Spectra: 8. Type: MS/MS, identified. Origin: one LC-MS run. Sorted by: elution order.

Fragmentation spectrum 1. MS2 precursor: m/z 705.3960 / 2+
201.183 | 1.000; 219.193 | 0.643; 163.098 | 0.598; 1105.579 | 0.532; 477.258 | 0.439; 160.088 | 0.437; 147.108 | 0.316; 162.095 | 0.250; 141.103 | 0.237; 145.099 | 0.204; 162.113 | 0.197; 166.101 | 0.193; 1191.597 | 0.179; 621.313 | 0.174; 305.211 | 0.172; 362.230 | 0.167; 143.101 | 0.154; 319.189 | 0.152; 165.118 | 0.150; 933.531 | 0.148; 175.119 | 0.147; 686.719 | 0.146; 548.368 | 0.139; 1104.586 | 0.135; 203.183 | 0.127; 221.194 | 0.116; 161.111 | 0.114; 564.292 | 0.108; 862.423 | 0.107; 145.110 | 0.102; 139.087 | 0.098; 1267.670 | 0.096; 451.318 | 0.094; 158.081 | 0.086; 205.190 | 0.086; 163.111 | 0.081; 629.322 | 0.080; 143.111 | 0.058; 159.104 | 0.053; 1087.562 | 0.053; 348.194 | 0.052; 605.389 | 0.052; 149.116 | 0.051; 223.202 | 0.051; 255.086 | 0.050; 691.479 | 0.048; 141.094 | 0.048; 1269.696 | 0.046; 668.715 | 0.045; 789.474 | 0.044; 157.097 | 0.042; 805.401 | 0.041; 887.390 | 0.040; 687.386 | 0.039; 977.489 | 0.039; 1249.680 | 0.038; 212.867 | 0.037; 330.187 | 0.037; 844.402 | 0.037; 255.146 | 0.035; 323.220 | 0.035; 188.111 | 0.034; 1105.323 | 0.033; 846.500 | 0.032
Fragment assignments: 451.32 [y1 +K(itraq8)], 548.37 [y2 +P], 605.39 [y3 +G], 789.47 [y5 +PS], 846.50 [y6 +G], 933.53 [y7 +S], 362.23 [b1 +(itraq8)-G], 477.26 [b2 +D], 564.29 [b3 +S], 621.31 [b4 +G], 805.40 [b6 +PS], 862.42 [b7 +G], 844.40 [b7-H2O], 305.21 [tag ion]
Possible peptides:
- (itraq8)-GDSGPSGPK(itraq8) (0.99)

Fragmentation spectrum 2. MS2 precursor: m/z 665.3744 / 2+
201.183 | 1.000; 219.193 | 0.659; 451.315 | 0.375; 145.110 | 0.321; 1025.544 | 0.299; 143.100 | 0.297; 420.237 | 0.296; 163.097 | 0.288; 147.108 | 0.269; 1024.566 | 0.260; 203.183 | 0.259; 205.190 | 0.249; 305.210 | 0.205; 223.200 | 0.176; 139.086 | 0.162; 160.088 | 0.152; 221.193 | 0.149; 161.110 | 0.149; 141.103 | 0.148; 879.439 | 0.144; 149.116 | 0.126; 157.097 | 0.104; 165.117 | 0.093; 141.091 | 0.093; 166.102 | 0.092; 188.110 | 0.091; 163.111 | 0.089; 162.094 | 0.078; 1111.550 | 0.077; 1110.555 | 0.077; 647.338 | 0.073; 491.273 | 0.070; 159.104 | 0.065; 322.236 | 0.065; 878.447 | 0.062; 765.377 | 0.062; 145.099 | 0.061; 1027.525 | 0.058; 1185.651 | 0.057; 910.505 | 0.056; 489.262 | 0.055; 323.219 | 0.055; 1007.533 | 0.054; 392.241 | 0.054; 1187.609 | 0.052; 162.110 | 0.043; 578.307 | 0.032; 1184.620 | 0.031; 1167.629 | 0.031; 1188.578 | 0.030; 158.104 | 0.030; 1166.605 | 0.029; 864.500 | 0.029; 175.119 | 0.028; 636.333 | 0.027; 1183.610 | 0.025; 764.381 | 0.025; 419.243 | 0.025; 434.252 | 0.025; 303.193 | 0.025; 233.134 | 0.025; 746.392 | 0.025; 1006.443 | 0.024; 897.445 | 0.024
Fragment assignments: 451.32 [y1 +K(itraq8)], 910.51 [y6], 420.24 [b1 +(itraq8)-D], 491.27 [b2 +A], 578.31 [b3 +S], 879.44 [b6 +SVD], 746.39 [b5-H2O], 392.24 [a1], 305.21 [tag ion]
Possible peptides:
- (itraq8)-DASSVDK(itraq8) (0.90)

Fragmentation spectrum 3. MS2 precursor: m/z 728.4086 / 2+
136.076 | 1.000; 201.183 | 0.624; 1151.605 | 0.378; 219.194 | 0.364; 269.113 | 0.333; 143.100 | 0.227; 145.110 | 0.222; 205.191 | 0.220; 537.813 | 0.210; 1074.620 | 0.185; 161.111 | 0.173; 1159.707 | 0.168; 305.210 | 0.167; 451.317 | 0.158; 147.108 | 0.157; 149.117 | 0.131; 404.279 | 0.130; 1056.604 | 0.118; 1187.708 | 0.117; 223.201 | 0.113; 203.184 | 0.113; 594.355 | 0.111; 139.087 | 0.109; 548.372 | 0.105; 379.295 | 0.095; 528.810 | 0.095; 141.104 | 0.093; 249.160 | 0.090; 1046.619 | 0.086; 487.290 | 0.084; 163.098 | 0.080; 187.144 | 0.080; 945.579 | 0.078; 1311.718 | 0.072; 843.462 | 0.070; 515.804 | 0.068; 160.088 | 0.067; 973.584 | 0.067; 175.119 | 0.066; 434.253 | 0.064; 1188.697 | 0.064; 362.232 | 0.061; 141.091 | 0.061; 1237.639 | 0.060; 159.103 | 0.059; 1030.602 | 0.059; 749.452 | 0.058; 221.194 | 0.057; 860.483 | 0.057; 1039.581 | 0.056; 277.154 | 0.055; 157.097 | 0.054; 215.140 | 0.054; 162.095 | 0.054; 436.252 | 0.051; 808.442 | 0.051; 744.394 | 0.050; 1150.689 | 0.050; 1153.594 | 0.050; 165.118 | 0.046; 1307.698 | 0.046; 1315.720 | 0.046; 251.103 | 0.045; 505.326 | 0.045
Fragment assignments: 269.11 [y2 +YS], 362.23 [b1 +(itraq8)-G], 860.48 [b6], 487.29 [b7 2+ +I], 1074.62 [b8 +T], 537.81 [b8 2+], 1187.71 [b9 +I], 594.36 [b9 2+], 251.10 [y2-H2O], 744.39 [b5-NH3], 843.46 [b6-NH3], 1056.60 [b8-H2O], 528.81 [b8-H2O 2+], 1046.62 [a8], 1159.71 [a9], 136.08 [immonium Y], 305.21 [tag ion]
Possible peptides:
- (itraq8)-GGGREVITIYS (0.99)

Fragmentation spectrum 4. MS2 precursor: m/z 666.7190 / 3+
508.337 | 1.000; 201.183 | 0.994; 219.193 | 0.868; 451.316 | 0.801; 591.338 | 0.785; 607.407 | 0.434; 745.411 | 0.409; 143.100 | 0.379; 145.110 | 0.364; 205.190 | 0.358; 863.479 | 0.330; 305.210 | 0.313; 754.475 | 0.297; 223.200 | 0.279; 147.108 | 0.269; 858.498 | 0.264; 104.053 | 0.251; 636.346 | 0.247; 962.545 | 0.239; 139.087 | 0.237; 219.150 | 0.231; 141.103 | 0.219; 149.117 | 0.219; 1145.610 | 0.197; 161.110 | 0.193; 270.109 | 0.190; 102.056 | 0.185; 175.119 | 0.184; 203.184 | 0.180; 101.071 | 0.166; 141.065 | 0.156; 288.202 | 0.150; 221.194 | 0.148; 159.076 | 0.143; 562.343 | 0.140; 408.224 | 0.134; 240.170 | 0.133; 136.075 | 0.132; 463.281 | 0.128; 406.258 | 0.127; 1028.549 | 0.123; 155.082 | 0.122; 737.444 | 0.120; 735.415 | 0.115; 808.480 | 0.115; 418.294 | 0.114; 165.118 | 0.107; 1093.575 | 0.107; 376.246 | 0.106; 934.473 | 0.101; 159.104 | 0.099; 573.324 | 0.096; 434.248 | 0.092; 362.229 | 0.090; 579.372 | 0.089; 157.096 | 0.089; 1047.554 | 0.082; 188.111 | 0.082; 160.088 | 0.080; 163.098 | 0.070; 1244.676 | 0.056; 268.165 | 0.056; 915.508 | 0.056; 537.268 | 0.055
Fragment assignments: 451.32 [y1 +K(itraq8)], 508.34 [y2 +G], 607.41 [y3 +V], 754.48 [y4 +F], 362.23 [b1 +(itraq8)-G], 463.28 [b2 +T], 591.34 [b3 +Q], 745.41 [b5 +PG], 858.50 [b6 +I], 1145.61 [b9 +GTE], 1244.68 [b10 +V], 737.44 [y4-NH3], 573.32 [b3-H2O], 268.17 [int. PGI], 101.07 [immonium Q], 102.06 [immonium E], 305.21 [tag ion]
Possible peptides:
- (itraq8)-GTQPGIGTEVFVGK(itraq8) (0.99)

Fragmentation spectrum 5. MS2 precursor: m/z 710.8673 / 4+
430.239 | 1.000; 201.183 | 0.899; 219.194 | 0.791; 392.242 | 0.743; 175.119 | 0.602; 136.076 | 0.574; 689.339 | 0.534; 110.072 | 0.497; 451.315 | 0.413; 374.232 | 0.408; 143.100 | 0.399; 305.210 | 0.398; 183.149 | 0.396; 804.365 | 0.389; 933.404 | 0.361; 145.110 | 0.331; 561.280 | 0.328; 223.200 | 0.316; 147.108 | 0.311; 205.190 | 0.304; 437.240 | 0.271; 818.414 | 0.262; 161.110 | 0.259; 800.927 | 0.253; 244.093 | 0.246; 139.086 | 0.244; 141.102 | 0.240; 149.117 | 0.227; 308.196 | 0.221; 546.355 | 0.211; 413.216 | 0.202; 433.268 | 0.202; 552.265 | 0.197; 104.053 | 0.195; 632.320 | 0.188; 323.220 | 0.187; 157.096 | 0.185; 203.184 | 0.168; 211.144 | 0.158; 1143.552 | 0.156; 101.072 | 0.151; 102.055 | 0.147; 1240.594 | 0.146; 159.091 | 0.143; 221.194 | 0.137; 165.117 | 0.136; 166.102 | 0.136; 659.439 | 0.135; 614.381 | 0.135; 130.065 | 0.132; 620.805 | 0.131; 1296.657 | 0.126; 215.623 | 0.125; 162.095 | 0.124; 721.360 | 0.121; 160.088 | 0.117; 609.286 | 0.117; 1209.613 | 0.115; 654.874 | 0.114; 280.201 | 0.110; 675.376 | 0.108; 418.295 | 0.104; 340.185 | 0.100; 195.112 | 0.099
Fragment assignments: 175.12 [y1 +R], 430.24 [y4 +PSA], 215.62 [y4 2+], 561.28 [y5 +M], 632.32 [y6 +A], 689.34 [y7 +G], 804.37 [y8 +D], 933.40 [y9 +E], 1143.55 [y11 +PI], 1240.59 [y12 +P], 620.81 [y12 2+], 392.24 [b1 +(itraq8)-S], 675.38 [b3 +PW], 654.87 [b6 2+ +SNK(itraq8)], 800.93 [b8 2+ +YE], 413.22 [y4-NH3], 244.09 [int. DGA], 308.20 [int. PPI], 340.19 [int. PIE], 437.24 [int. EPPI], 552.27 [int. PPIED], 609.29 [int. PPIEDG], 102.06 [immonium E], 104.05 [immonium M], 136.08 [immonium Y], 159.09 [immonium W], 305.21 [tag ion]
Possible peptides:
- (itraq8)-SPWSNK(itraq8)YEPPIEDGAMPSAR (0.99)

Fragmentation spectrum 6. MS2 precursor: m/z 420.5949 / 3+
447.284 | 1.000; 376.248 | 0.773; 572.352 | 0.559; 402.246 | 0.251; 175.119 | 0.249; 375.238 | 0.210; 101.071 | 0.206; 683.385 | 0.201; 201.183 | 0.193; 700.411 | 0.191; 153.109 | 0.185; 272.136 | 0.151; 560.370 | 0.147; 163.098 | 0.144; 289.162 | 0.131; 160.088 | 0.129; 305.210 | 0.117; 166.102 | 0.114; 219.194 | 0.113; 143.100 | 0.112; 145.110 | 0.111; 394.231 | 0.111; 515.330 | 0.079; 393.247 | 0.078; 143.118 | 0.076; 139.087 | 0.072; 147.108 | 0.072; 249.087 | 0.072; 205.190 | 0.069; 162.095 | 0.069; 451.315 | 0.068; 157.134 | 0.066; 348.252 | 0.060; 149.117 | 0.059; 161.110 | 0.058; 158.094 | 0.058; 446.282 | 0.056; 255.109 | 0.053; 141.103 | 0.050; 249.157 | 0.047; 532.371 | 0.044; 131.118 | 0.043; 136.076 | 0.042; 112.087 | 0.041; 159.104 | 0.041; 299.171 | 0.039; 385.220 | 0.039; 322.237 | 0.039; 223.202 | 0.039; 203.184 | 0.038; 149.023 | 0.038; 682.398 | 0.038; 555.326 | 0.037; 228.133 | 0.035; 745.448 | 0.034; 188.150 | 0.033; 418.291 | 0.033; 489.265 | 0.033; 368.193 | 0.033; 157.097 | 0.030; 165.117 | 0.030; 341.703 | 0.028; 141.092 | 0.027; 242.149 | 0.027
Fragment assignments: 175.12 [y1 +R], 289.16 [y2 +N], 402.25 [y3 +L], 515.33 [y4 +L], 572.35 [y5 +G], 700.41 [y6 +Q], 376.25 [b1 +(itraq8)-A], 447.28 [b2 +A], 560.37 [b3 +L], 745.45 [b5 +QG], 158.09 [y1-NH3], 272.14 [y2-NH3], 385.22 [y3-NH3], 555.33 [y5-NH3], 683.39 [y6-NH3], 348.25 [a1], 532.37 [a3], 228.13 [int. LN], 242.15 [int. LQ], 299.17 [int. LQG], 101.07 [immonium Q], 112.09 [immonium R-NH3]
Possible peptides:
- (itraq8)-AALQGLLNR (0.99)

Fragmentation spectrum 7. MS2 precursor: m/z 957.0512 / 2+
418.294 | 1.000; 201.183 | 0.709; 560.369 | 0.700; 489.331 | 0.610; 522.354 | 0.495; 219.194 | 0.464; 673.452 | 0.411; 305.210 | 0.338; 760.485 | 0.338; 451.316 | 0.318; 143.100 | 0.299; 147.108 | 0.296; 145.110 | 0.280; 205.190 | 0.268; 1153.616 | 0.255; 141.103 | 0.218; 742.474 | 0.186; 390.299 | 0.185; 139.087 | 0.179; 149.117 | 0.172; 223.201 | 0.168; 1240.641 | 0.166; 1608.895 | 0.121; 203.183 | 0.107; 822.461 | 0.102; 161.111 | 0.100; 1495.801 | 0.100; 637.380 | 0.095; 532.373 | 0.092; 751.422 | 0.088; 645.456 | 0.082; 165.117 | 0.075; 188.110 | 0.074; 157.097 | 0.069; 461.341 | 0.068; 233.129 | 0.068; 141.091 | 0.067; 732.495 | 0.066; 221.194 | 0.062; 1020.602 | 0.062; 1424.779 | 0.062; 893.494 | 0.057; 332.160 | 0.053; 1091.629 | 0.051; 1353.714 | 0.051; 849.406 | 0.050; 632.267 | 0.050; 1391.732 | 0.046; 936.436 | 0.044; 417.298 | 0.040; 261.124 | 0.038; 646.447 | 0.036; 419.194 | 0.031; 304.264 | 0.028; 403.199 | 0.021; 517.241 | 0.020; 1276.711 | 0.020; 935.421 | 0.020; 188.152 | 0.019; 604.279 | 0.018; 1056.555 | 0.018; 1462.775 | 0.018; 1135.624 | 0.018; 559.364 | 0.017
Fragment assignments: 451.32 [y1 +K(itraq8)], 522.35 [y2 +A], 637.38 [y3 +D], 751.42 [y4 +N], 822.46 [y5 +A], 893.49 [y6 +A], 1056.56 [y7 +Y], 1153.62 [y8 +P], 1240.64 [y9 +S], 1353.71 [y10 +L], 1424.78 [y11 +A], 1495.80 [y12 +A], 418.29 [b1 +(itraq8)-L], 489.33 [b2 +A], 560.37 [b3 +A], 673.45 [b4 +L], 760.49 [b5 +S], 1020.60 [b7 +PY], 1091.63 [b8 +A], 1276.71 [b10 +AN], 1391.73 [b11 +D], 1462.78 [b12 +A], 742.47 [b5-H2O], 390.30 [a1], 461.34 [a2], 532.37 [a3], 645.46 [a4], 233.13 [int. PY-CO], 261.12 [int. PY], 332.16 [int. PYA], 517.24 [int. PYAAN], 632.27 [int. PYAAND], 305.21 [tag ion]
Possible peptides:
- (itraq8)-LAALSPYAANDAK(itraq8) (0.99)

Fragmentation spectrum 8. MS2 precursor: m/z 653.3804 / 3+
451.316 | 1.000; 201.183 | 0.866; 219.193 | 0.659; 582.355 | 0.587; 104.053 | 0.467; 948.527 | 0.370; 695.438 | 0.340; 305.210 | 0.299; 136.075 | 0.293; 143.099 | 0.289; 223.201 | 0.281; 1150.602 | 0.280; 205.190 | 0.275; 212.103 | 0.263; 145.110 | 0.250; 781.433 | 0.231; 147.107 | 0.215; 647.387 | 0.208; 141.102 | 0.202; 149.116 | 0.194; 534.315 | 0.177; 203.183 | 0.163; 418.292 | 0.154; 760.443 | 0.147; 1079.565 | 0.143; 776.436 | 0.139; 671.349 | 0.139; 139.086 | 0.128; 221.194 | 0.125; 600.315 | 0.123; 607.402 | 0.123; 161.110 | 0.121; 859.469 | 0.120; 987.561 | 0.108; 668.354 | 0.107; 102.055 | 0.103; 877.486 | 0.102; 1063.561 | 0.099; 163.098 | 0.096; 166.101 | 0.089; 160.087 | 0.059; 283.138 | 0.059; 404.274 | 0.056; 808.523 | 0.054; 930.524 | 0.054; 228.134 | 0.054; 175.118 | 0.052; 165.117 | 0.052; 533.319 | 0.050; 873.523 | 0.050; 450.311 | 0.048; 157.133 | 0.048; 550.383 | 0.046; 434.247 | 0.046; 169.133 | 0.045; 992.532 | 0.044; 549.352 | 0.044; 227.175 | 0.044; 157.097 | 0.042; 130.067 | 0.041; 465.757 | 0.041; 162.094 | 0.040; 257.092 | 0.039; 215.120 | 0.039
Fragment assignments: 451.32 [y1 +K(itraq8)], 582.36 [y2 +M], 695.44 [y3 +L], 808.52 [y4 +I], 534.32 [b2 +(itraq8)-TQ], 776.44 [b4 +LE], 877.49 [b5 +T], 948.53 [b6 +A], 1079.57 [b7 +M], 1150.60 [b8 +A], 859.47 [b5-H2O], 930.52 [b6-H2O], 102.06 [immonium E], 104.05 [immonium M], 305.21 [tag ion]
Possible peptides:
- (itraq8)-TQLETAMAILMK(itraq8) (0.99)

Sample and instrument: Species: Acanthochromis polyacanthus. Sample conditions: material: whole brain; time: juvenile, 5 weeks old; extract: protein, tryptic peptides, SCX fractionated; mixed channels: control and elevated CO2 (short-term, long-term, inter-generational) for sensitive and tolerant parental phenotypes. The digestion used trypsin. Mass spectrometer: Q Exactive HF.